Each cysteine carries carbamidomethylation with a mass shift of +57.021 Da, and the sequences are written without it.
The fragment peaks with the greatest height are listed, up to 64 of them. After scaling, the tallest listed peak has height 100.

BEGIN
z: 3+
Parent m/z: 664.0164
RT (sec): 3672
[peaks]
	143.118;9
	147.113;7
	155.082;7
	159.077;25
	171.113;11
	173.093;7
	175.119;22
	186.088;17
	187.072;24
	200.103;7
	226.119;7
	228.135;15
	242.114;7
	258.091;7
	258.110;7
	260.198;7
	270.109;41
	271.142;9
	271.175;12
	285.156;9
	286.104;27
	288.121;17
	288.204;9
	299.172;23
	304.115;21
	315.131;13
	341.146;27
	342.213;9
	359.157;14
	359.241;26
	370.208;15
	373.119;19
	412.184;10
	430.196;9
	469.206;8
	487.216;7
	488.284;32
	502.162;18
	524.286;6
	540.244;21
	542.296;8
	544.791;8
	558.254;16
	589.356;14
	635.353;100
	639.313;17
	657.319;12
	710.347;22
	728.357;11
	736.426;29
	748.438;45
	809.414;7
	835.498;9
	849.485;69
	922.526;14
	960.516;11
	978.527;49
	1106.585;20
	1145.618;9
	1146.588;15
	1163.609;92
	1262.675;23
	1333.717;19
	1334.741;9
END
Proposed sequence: DATAAGAVAVGQETLFEAIR, fairly confident
Chemical formula: C86H140N24O30 | Backbone bonds with an ion: 18 of 19 | Precursor neutral mass: 1989.027 Da | Order not fixed by the main ion series: D1-A2
Fragment assignments: 143.118 = internal AV-CO | 155.082 = internal AT-H2O | 159.077 = a2+ | 171.113 = internal AV | 173.093 = internal AT | 175.119 = y1+ | 186.088 = internal GQ | 187.072 = b2+ | 200.103 = internal AAG | 228.135 = internal GAV | 258.110 = internal QE | 270.109 = b3-H2O+ | 271.142 = internal AAGA | 271.175 = y2-NH3+ | 285.156 = internal VGQ | 288.121 = b3+ | 288.204 = y2+ | 299.172 = internal AGAV | 315.131 = internal GQE | 341.146 = b4-H2O+ | 342.213 = y3-NH3+ | 359.157 = b4+ | 359.241 = y3+ | 412.184 = b5-H2O+ | 430.196 = b5+ | 469.206 = b6-H2O+ | 487.216 = b6+ | 488.284 = y4+ | 540.244 = b7-H2O+ | 544.791 = y9-H2O++ | 558.254 = b7+ | 635.353 = y5+ | 639.313 = b8-H2O+ | 657.319 = b8+ | 710.347 = b9-H2O+ | 728.357 = b9+ | 748.438 = y6+ | 809.414 = b10-H2O+ | 849.485 = y7+ | 960.516 = y8-H2O+ | 978.527 = y8+ | 1106.585 = y9+ | 1146.588 = y10-NH3+ | 1163.609 = y10+ | 1262.675 = y11+ | 1333.717 = y12+

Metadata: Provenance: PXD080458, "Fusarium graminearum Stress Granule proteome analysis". Sample source (organism): Fusarium graminearum. The sample: extract: stress granule-enriched fraction. The enzyme used for digestion was trypsin. Recorded on Q Exactive.